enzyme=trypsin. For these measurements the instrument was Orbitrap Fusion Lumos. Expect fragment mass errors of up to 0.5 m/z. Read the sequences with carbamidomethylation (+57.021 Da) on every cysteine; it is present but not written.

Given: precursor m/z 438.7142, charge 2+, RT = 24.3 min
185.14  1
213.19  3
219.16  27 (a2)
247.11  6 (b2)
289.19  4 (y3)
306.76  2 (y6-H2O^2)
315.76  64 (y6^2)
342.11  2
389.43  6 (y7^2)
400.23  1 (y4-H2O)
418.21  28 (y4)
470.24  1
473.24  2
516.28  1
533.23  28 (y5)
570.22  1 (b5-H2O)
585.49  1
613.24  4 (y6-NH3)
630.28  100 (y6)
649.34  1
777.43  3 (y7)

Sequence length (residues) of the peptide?
8 residues in total.

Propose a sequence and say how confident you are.
1) VFPDEGGR [99%]

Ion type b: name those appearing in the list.
b2.

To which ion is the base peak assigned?
m/z 630.28 represents y6, namely the last 6 residues (PDEGGR), charge 1+.